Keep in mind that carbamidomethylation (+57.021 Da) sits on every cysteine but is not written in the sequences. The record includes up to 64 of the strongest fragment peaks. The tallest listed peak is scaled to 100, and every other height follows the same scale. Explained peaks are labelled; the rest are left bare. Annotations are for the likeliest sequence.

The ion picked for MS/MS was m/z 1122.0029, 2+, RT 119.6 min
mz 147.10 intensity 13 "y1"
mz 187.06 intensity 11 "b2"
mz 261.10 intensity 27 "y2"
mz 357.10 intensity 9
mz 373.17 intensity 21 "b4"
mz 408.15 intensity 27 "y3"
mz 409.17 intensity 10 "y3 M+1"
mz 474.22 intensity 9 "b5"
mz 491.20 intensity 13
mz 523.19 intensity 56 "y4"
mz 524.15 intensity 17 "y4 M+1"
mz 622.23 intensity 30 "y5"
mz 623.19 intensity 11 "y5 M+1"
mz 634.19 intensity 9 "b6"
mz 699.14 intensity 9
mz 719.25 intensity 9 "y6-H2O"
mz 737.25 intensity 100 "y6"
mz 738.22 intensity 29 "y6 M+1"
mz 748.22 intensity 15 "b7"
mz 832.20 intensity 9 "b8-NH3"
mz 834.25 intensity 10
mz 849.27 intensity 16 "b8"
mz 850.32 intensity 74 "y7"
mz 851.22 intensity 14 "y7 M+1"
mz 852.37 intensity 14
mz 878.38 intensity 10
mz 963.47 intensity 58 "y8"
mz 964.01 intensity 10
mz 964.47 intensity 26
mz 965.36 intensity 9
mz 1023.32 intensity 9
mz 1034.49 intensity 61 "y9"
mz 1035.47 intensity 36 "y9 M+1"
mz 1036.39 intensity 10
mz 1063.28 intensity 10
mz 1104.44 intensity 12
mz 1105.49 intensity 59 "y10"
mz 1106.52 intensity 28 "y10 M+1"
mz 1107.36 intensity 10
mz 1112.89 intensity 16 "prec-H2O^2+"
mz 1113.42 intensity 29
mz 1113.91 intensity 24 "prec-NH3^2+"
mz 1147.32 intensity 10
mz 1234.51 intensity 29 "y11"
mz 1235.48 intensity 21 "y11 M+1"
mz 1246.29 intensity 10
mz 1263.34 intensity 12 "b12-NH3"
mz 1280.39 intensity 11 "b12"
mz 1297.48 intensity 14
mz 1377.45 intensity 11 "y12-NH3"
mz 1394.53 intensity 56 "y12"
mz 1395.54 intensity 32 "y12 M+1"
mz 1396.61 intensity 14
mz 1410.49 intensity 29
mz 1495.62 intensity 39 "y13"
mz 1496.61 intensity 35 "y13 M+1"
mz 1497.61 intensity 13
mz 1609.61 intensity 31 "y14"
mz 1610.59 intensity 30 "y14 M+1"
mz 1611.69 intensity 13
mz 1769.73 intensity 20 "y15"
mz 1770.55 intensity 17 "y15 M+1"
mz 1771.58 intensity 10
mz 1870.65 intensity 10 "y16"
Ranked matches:
1) VSADTCNTCEAALLDVDFNK (prob. 99%)
Precursor mass error: +1.4 ppm
Intensity explained: 79%
Cleavages seen: 17 of 19
Organism: Mus musculus
Measured neutral mass: 2241.991 Da
Stretches of unproven order: V1-S2, A3-D4

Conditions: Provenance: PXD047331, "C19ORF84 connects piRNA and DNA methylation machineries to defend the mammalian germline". The sample under study is from Mus musculus. Cleaved with trypsin. MS instrument: Orbitrap Fusion Lumos | fragmentation: HCD. Fragments were measured at unit resolution, so match them within 0.5 m/z.